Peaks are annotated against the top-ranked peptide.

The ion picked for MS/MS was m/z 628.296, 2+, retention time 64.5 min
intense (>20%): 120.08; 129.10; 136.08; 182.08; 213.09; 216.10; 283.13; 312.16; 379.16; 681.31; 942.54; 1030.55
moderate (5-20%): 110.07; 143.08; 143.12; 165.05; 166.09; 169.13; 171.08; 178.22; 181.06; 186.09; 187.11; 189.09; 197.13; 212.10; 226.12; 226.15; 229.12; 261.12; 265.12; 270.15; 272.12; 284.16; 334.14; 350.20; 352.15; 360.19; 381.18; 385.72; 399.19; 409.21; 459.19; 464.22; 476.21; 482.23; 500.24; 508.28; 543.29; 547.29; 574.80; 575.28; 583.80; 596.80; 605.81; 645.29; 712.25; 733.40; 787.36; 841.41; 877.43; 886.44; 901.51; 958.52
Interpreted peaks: 182.08 (y(1)+); 283.13 (y(2)+); 681.31 (y(6)+); 877.43 (y(8)+); 216.10 (b(2)+); 379.16 (b(3)+); 476.21 (b(4)+); 575.28 (b(5)+); 787.36 (b(7)+); 886.44 (b(8)+); 265.12 (y(2)-H2O+); 352.15 (y(3)-H2O+); 459.19 (b(4)-NH3+); 547.29 (a(5)+); 312.16 (VPD internal); 360.19 (YPV internal); 399.19 (PDVS internal); 409.21 (PVPD internal); 500.24 (PDVST internal); 508.28 (PVPDV internal); 136.08 (Imm-Y)
Rank 1: SQYPVPDVSTY
Chance of being right: 99%
Lower-ranked matches: none close
PTMs: none
Chemical formula: C57H82N12O20
Monoisotopic mass: 1254.5768 Da
Matched intensity: 47%
Backbone bonds with an ion: 8 of 10
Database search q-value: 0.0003
Taxon: Homo sapiens

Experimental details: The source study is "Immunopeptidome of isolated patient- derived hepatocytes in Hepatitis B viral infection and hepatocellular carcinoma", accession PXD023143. The sample was prepared from Homo sapiens. Experimental condition: extract: HLA-I bound peptides (immunoprecipitation). No enzymatic digestion preceded the measurement of these peptides. The peptide ions were fragmented by HCD; the mass spectrometer was Orbitrap Fusion Lumos.